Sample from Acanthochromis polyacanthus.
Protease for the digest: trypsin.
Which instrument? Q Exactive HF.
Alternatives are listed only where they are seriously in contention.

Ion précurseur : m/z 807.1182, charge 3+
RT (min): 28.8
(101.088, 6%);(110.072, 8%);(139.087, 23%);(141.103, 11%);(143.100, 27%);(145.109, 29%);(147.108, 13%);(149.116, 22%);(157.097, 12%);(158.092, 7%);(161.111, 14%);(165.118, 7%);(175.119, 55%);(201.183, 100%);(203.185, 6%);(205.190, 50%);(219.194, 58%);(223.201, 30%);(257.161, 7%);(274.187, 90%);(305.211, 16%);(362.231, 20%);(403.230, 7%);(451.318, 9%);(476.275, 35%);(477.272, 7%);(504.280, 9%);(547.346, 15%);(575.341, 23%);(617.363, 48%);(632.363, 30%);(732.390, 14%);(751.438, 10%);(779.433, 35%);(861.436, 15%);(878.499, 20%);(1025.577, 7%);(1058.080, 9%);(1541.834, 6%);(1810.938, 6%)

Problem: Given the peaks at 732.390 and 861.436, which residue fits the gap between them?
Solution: Peak-to-peak difference 129.046; matches glutamate (E), residue mass 129.043.

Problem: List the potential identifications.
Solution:
1. (itraq8)-GNVGFVFTK(itraq8)EDLTEVR - 99%

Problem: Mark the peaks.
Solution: int. VG at 157.097 | y1-NH3 at 158.092 | y1 at 175.119 | y2-NH3 at 257.161 | y2 at 274.187 | whole tag at 305.211 | b1 at 362.231 | y3 at 403.230 | b2 at 476.275 | y4 at 504.280 | a3 at 547.346 | b3 at 575.341 | y5 at 617.363 | b4 at 632.363 | y6 at 732.390 | a5 at 751.438 | b5 at 779.433 | y7 at 861.436 | b6 at 878.499 | b7 at 1025.577 | y10 at 1541.834

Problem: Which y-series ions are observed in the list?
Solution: y1, y2, y3, y4, y5, y6, y7 and y10.

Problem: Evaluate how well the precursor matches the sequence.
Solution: Calc. m/z 807.1196, error -1.7 ppm.

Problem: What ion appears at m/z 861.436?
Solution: m/z 861.436 is y7: the last 7 residues (EDLTEVR), charge 1+.